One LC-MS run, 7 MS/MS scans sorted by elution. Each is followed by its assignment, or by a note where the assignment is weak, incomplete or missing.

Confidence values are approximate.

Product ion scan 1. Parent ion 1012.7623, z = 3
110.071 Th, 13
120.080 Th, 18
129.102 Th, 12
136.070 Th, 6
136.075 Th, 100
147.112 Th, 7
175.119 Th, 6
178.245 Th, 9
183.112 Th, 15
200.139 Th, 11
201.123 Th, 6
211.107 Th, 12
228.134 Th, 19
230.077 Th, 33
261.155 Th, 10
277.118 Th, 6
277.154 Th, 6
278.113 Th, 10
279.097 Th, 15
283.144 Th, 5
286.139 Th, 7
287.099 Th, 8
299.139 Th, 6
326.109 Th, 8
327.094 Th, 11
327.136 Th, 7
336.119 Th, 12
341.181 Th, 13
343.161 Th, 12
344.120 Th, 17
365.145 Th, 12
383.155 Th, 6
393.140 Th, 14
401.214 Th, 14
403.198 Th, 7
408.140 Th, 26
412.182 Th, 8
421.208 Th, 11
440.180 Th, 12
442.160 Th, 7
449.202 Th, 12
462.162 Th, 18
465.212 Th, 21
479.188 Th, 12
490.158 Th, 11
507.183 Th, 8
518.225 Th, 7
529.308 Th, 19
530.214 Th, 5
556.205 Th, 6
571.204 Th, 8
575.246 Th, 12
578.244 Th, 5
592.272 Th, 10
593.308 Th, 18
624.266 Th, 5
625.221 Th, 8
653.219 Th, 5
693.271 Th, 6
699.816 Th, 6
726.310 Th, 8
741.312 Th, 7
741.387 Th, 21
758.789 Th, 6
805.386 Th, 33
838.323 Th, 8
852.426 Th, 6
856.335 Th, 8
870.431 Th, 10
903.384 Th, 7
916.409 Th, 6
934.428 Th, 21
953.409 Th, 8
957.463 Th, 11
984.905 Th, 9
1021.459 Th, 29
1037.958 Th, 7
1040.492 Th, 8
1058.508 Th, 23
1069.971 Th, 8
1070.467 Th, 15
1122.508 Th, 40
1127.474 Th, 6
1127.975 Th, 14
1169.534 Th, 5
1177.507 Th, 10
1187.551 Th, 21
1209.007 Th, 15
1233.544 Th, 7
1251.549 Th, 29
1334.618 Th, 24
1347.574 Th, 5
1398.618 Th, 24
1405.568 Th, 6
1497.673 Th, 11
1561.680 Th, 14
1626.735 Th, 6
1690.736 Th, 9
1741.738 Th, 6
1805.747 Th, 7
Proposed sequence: unidentified

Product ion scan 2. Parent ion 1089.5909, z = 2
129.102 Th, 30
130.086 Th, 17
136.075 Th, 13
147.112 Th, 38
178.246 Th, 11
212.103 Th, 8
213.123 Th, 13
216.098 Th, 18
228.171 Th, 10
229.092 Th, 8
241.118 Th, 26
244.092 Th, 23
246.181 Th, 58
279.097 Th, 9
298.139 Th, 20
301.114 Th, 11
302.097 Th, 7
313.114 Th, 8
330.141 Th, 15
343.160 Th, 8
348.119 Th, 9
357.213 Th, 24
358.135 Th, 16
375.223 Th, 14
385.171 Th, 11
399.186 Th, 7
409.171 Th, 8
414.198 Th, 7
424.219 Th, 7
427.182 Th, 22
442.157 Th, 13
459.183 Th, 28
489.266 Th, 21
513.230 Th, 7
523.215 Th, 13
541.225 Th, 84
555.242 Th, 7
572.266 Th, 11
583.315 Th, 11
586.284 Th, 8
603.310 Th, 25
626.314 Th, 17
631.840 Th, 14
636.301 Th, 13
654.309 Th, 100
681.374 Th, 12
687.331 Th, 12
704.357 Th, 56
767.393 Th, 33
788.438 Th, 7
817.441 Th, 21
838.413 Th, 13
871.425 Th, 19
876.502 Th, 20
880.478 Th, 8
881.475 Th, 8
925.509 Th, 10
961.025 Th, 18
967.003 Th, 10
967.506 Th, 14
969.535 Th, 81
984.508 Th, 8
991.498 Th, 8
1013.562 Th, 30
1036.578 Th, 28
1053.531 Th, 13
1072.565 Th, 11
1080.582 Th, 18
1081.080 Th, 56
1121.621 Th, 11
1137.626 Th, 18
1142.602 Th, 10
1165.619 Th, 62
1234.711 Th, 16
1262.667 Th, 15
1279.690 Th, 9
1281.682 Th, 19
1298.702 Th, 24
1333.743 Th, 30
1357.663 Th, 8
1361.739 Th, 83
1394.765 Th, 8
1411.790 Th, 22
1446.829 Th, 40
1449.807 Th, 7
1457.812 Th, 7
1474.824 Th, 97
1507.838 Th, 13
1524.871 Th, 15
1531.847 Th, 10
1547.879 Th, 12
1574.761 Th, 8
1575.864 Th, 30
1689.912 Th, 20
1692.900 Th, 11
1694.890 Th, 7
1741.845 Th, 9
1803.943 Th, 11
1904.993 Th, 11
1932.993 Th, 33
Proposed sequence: [Delta:H(2)C(2)]-VDGENLLIREPVITNNEVK 80%
Annotation: {"b6": 654.309, "b13": 1474.824, "b5": 541.225, "b12": 1361.739, "y17++": 969.535, "b10": 1165.619, "y2": 246.181, "y6": 704.357, "precursor-NH3++": 1081.080, "a13": 1446.829, "y1": 147.112, "b17": 1932.993, "b7": 767.393, "y9": 1013.562, "a12": 1333.743, "b14": 1575.864, "y1-H2O": 129.102, "internal-TNNE": 459.183, "b9": 1036.578, "b2": 241.118, "y5": 603.310, "y3-H2O": 357.213, "y11": 1298.702, "internal-EN": 244.092, "y12": 1411.790, "b4": 427.182, "y7": 817.441, "y4": 489.266, "b3": 298.139, "b15": 1689.912, "y15++": 876.502, "y11-NH3": 1281.682, "internal-TN": 216.098, "y17-NH3++": 961.025, "a10": 1137.626, "precursor-H2O++": 1080.582, "y1-NH3": 130.086, "a6": 626.314, "internal-NNE": 358.135, "y13": 1524.871, "internal-TNN": 330.141, "b11": 1262.667, "b11++": 631.840, "b17++ iso1": 967.506, "y3": 375.223, "y13-NH3": 1507.838, "b6-H2O": 636.301, "a2": 213.123, "b5-H2O": 523.215, "y6-NH3": 687.331, "a14": 1547.879, "b12++": 681.374, "b10++": 583.315, "internal-GEN": 301.114, "b16": 1803.943, "y10": 1142.602, "y2-H2O": 228.171, "b17++": 967.003, "y12-NH3": 1394.765, "y5-NH3": 586.284, "internal-NN": 229.092, "internal-NEV": 343.160, "b8 iso1": 881.475, "b8": 880.478, "b4-H2O": 409.171, "b14++": 788.438, "internal-GENL": 414.198, "a5": 513.230, "internal-DGE": 302.097, "a4": 399.186}

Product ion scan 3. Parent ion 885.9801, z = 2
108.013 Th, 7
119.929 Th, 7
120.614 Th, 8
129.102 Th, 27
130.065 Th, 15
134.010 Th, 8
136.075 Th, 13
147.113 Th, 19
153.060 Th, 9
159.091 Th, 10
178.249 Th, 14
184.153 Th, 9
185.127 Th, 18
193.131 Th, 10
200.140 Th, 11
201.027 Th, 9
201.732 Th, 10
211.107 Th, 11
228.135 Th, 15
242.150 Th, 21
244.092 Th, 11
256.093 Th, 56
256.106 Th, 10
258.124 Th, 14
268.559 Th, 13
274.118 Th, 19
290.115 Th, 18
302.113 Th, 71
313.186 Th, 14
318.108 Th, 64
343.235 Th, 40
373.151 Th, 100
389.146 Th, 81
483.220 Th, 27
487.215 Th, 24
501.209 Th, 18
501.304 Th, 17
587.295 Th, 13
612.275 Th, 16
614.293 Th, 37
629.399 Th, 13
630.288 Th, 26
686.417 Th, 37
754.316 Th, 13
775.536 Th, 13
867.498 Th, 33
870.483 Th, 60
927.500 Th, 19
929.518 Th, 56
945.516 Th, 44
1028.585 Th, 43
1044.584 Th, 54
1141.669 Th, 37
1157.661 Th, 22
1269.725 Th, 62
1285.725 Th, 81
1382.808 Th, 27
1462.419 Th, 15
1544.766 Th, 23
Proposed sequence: DW[Oxidation]AIGAIVGWGKGTPVK 70%
Annotation: {"b3": 389.146, "b2": 318.108, "y13": 1269.725, "y9": 929.518, "y10": 1028.585, "y3": 343.235, "y7": 686.417, "y11": 1141.669, "y1-H2O": 129.102, "y14": 1382.808, "b6": 630.288, "internal-AIG": 242.150, "y1": 147.113, "a2": 290.115, "y5": 501.304, "b6-H2O": 612.275, "internal-AIGA": 313.186, "y6": 629.399, "imm(W)": 159.091}

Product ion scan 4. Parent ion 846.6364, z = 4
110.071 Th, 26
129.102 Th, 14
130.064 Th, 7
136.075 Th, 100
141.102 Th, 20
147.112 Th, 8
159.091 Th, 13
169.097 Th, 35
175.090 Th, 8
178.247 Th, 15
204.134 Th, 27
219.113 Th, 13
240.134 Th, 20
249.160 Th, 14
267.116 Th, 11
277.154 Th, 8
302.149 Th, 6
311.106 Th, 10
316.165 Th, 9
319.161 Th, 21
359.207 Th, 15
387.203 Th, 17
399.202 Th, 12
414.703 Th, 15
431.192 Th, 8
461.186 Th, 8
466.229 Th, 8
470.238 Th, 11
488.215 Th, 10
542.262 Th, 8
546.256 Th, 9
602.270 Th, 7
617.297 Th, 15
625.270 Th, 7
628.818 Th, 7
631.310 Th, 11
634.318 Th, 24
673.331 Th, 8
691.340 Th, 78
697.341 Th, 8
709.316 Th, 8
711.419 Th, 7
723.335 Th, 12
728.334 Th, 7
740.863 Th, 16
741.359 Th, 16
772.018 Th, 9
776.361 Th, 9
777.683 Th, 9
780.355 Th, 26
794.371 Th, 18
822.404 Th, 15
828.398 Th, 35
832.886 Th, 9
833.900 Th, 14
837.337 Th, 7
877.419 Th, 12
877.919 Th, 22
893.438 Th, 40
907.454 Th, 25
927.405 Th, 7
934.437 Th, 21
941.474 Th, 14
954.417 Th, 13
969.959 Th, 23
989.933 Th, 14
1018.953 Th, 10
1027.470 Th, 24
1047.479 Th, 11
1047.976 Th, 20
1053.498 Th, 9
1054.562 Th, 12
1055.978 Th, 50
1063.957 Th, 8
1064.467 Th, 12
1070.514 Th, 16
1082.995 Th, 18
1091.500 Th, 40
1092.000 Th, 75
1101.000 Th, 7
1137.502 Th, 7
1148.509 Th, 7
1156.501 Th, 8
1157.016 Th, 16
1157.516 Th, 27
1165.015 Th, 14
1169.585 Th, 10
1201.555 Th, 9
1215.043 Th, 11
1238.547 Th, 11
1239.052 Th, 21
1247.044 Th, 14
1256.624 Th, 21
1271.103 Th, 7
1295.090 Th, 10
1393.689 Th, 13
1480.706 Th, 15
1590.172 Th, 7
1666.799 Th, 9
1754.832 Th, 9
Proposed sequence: unidentified

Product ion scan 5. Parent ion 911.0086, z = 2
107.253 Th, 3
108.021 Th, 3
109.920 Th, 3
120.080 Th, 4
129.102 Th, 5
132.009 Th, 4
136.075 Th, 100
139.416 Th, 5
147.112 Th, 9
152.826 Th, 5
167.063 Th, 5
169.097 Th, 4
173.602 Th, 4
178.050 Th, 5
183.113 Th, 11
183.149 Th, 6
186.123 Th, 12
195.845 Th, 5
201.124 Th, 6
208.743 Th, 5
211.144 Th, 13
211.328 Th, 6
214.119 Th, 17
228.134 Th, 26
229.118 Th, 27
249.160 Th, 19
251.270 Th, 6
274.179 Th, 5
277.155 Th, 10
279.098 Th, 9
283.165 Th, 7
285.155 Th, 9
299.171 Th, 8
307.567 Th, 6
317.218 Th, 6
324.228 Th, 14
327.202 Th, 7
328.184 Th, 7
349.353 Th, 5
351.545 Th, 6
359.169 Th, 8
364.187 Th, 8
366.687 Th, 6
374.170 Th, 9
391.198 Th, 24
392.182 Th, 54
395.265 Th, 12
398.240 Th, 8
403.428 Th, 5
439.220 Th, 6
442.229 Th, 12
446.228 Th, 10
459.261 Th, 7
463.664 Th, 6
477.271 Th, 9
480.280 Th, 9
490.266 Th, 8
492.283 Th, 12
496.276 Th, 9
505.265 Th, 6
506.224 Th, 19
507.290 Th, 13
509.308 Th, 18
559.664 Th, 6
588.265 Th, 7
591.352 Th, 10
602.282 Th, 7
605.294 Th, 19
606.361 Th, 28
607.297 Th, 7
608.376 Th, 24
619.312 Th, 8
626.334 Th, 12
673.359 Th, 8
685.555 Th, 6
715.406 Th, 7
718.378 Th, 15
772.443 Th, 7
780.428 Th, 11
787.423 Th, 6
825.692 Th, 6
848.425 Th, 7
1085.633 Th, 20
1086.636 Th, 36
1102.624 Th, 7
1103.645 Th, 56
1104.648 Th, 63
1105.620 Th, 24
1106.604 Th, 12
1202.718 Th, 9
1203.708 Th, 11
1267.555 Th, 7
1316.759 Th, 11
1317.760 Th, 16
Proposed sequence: LDYINVP[Oxidation]ILANVYVAK 30%
Annotation: {"imm(Y)": 136.075, "y10 iso1": 1104.648, "y10": 1103.645, "b3": 392.182, "b2": 229.118, "internal-YIN": 391.198, "internal-DYIN": 506.224, "y12 iso1": 1317.760, "b6": 718.378, "y12": 1316.759, "a4": 477.271, "internal-ANV": 285.155, "y11": 1202.718, "y4": 480.280, "y1": 147.112, "b3-H2O": 374.170, "b5": 619.312, "internal-LAN": 299.171, "a3": 364.187, "internal-YINV": 490.266, "internal-LANV": 398.240, "internal-INV": 327.202, "b5-NH3": 602.282, "a2": 201.124, "b4": 505.265, "y3": 317.218, "y1-H2O": 129.102}

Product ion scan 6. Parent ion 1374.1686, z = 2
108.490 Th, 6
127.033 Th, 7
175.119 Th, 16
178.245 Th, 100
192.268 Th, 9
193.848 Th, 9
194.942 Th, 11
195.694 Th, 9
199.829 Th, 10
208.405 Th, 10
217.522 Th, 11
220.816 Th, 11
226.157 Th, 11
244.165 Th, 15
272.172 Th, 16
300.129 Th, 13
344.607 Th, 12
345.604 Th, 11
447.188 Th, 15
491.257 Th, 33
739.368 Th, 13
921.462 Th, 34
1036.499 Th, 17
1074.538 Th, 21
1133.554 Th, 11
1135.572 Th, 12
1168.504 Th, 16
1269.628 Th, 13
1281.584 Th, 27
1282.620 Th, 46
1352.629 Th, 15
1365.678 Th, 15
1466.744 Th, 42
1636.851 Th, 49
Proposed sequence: [Glu->pyro-Glu]-EVPYEGYGPHGIAIFVDTLTDNTTR 30%
Annotation: {"y15": 1636.851, "y11": 1282.620, "y13": 1466.744, "y8": 921.462, "y4": 491.257, "b12": 1281.584, "y20++": 1074.538, "y9": 1036.499, "b11": 1168.504, "y1": 175.119, "b13": 1352.629, "internal-PYEG": 447.188}

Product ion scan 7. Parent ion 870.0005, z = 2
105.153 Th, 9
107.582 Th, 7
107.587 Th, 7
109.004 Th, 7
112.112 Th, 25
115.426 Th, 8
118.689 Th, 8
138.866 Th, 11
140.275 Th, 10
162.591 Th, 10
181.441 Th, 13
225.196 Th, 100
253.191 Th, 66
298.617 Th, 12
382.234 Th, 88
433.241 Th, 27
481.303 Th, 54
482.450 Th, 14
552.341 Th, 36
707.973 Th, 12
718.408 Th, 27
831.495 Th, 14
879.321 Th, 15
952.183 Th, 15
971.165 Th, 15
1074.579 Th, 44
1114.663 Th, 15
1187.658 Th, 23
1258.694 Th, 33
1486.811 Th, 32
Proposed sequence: [Delta:H(2)C(2)]-IIEVAINEITAITGQK 85%
Calculated monoisotopic mass: 1737.9877 Da | Precursor error: -0.7 ppm
Annotation: {"a2": 225.196, "b3": 382.234, "b2": 253.191, "b4": 481.303, "y10": 1074.579, "b5": 552.341, "y12": 1258.694, "y14": 1486.811, "y4": 433.241, "y7": 718.408, "a1": 112.112, "y11": 1187.658, "y8": 831.495}

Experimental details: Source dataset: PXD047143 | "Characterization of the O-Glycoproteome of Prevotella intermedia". Taxonomy: Prevotella intermedia ATCC 25611 = DSM 20706. Recorded for this sample: strain: ATCC 25611. The proteins underwent trypsin digestion. Measurements were performed with Orbitrap Fusion Lumos as the instrument.